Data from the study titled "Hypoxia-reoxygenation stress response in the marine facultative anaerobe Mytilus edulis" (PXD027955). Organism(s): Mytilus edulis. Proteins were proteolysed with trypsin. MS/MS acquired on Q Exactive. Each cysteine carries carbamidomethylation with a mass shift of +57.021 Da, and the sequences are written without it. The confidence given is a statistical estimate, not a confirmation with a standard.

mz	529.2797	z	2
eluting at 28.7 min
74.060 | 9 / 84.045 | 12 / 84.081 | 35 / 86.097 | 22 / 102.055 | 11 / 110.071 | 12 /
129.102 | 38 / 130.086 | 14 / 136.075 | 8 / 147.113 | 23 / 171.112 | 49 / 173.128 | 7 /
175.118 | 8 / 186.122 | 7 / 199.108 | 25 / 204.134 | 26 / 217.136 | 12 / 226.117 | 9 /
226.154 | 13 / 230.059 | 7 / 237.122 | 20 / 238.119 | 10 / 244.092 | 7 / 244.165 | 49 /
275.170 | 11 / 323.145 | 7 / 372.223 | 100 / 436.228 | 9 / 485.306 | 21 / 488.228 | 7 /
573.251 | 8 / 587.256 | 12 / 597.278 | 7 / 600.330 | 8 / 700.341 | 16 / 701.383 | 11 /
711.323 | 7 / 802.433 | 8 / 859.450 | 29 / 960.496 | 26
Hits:
- PTGTTDLPAGK (0.99)
Mods: none
Precursor error: -0.3 ppm
Explained intensity: 68%
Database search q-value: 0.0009
Order taken from the database: none
Marked peaks:
| m/z | ion |
|---|---|
| 147.11 | y1 |
| 204.13 | y2 |
| 275.17 | y3 |
| 372.22 | y4 |
| 485.31 | y5 |
| 600.33 | y6 |
| 701.38 | y7 |
| 802.43 | y8 |
| 859.45 | y9 |
| 960.50 | y10 |
| 199.11 | b2 |
| 573.25 | b6 |
| 129.10 | y1-18 |
| 130.09 | y1-17 |
| 186.12 | y2-18 |
| 238.12 | b3-18 |
| 171.11 | a2 |
| 226.12 | internal PAG |
| 74.06 | Imm-T |
| 84.08 | Imm-K-17 |
| 86.10 | Imm-L/I |